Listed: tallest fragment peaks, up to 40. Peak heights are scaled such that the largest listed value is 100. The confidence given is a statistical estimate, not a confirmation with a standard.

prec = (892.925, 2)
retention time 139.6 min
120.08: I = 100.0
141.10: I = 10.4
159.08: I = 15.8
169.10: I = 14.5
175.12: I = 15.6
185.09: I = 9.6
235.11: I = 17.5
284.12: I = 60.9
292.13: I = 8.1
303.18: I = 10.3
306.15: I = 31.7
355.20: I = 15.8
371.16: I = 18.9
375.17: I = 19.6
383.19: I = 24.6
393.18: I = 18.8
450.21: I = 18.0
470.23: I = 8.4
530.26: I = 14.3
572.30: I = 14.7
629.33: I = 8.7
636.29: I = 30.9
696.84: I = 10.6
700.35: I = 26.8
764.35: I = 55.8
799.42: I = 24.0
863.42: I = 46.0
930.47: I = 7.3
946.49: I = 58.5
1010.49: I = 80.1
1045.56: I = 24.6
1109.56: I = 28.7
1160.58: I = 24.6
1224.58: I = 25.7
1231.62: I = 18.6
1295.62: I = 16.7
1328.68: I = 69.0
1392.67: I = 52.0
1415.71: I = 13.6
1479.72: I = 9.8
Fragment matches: y(1) at 175.12 | y(2) at 303.18 | y(3) at 450.21 | y(4) at 636.29 | y(5) at 764.35 | y(6) at 863.42 | y(7) at 1010.49 | y(8) at 1109.56 | y(9) at 1224.58 | y(10) at 1295.62 | y(11) at 1392.67 | y(11)++ at 696.84 | b(2) at 159.08 | b(3) at 306.15 | b(4) at 393.18 | y(4)-CH4SO at 572.30 | y(5)-CH4SO at 700.35 | y(6)-CH4SO at 799.42 | y(7)-CH4SO at 946.49 | y(8)-CH4SO at 1045.56 | y(9)-CH4SO at 1160.58 | y(10)-CH4SO at 1231.62 | y(11)-CH4SO at 1328.68 | y(12)-CH4SO at 1415.71 | b(4)-H2O at 375.17 | internal PA-CO at 141.10 | internal PA at 169.10 | internal SP at 185.09 | internal FS at 235.11 | internal PAD at 284.12 | internal GFS at 292.13 | internal SPAD at 371.16 | internal PADV at 383.19 | internal PADVF at 530.26 | internal PADVFV at 629.33 | Imm-F at 120.08
Candidates:
* TGFSPADVFVQWM(+15.99)QR, 99%
Chemical formula: C81H117N21O23S | Calculated monoisotopic mass: 1783.8352 Da | Neutral mass: 1783.835 Da

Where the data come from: Biological source: Homo sapiens. Saliva lysed in guanidine/TCEP/chloroacetamide, heated, sonicated, digested with LysC and trypsin, C18 Sep-Pak desalted; 2 h nano-LC on 50 cm C18 column, Q Exactive HF, positive mode, top12 DDA HCD. Conditions of this sample: material: stimulated saliva; extract: LysC and trypsin digest; method: nano-LC C18 reversed phase, Q Exactive HF, top12 DDA HCD. For these spectra the fragmentation method was HCD.